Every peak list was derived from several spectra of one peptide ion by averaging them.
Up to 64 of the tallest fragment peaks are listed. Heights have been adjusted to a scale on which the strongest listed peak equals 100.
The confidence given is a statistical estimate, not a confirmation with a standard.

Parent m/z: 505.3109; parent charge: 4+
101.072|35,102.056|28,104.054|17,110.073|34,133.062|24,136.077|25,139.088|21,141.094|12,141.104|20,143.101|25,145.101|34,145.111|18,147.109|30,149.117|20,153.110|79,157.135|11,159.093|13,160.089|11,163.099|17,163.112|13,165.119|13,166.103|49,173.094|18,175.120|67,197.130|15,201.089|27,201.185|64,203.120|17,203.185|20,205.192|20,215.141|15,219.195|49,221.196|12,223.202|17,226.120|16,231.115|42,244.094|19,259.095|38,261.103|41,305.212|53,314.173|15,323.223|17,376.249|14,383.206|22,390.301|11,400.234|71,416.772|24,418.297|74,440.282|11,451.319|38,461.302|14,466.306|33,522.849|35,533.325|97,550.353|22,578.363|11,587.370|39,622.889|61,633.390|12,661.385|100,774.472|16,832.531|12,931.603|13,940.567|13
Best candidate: (+304.21)-LDQLAEIVK(+304.21)PQR
Confidence: very strong
Modifications: an iTRAQ 8-plex tag on the N-terminus and an iTRAQ 8-plex tag on K9
Elemental formula: C76[13C]14H156N24[15N]2O25
Calculated mass: 2017.2145 Da
Share of listed intensity explained: 44%
Bond coverage: 10 of 11
Protein match: Ribosome-binding ATPase YchF (ychF, P0ABU2)
Protein's organism: Escherichia coli
Assignments: 101.072 Q immonium; 102.056 E immonium; 175.120 y1; 305.212 cleaved tag; 314.173 internal-LAE; 383.206 y3-NH3; 390.301 a1; 400.234 y3; 416.772 y4++; 418.297 b1; 466.306 y5++; 522.849 y6++; 533.325 b2; 578.363 y7-H2O++; 587.370 y7++; 622.889 y8++; 633.390 a3; 661.385 b3; 774.472 b4; 832.531 y4; 931.603 y5

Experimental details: The biological source of the sample is Escherichia coli. Precursor fragmentation: HCD.